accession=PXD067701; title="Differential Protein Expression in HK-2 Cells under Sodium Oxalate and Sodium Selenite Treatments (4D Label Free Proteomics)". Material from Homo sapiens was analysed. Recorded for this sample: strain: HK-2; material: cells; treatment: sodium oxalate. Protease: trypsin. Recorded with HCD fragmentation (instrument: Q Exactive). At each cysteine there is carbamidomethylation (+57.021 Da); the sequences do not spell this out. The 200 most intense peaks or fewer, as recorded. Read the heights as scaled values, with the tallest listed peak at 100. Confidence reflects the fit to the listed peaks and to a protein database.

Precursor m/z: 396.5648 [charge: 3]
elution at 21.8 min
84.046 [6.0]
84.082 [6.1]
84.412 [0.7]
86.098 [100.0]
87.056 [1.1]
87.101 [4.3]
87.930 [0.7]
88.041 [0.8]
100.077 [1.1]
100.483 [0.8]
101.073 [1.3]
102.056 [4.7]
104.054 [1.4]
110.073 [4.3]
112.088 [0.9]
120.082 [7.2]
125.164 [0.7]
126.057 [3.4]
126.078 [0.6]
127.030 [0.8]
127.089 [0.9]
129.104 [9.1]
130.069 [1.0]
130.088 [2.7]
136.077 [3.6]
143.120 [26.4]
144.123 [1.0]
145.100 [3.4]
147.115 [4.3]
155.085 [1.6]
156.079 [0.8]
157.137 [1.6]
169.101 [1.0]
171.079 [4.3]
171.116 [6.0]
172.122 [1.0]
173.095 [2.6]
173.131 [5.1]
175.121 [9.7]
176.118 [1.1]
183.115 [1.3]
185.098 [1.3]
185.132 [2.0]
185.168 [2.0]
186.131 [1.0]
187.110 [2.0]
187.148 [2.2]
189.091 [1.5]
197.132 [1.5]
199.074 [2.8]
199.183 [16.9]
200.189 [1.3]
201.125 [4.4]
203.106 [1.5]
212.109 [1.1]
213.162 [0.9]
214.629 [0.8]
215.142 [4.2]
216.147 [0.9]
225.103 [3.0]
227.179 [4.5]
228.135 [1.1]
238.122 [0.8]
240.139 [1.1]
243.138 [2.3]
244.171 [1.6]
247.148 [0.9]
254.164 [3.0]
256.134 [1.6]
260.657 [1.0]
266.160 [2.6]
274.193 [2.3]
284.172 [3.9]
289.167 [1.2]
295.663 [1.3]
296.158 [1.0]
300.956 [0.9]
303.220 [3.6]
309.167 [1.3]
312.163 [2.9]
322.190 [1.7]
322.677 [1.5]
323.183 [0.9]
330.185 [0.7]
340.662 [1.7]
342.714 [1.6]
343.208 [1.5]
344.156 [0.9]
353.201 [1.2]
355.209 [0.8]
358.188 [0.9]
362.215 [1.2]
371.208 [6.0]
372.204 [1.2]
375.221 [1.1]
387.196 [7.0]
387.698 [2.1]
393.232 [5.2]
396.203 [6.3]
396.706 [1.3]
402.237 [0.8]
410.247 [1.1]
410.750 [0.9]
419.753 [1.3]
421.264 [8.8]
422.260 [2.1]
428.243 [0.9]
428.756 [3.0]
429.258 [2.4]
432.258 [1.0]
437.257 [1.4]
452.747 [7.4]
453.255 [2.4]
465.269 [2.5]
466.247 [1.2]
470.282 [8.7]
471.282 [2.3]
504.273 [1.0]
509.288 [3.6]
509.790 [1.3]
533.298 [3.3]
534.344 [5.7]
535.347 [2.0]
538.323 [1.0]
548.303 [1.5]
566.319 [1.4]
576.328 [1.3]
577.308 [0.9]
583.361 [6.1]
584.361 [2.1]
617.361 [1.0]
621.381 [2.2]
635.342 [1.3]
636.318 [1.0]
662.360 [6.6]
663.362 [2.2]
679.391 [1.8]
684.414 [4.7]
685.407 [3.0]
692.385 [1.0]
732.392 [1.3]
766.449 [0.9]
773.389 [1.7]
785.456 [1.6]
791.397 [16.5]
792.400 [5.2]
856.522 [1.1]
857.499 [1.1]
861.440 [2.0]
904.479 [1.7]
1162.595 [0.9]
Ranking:
1) GLLIEETEKR	high
Mods: none; Calculated mass: 1186.6558 Da; Mass error: +14.1 ppm; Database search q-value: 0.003; Protein match: Spectrin beta chain, non-erythrocytic 1 (SPTBN1, Q01082); Location: 1575-1584; Organism: Homo sapiens; Order taken from the database: G1-L2
Peak assignments: 175.121 y1+, 303.220 y2+, 432.258 y3+, 533.298 y4+, 662.360 y5+, 791.397 y6+, 904.479 y7+, 452.747 y7++, 509.288 y8++, 171.116 b2+, 322.677 y5-H2O++, 773.389 y6-H2O+, 387.196 y6-H2O++, 143.120 a2+, 199.183 int(LL-CO), 215.142 int(IE-CO), 227.179 int(LL), 243.138 int(IE), 84.046 Imm-E-H2O, 84.082 Imm-K-NH3, 86.098 Imm-L/I, 102.056 Imm-E, 112.088 Imm-R-NH3, 87.101 Imm-L/I 13C, 144.123 a2+ 13C, 216.147 int(IE-CO) 13C, 387.698 y6-H2O++ 13C, 509.790 y8++ 13C, 663.362 y5+ 13C, 792.400 y6+ 13C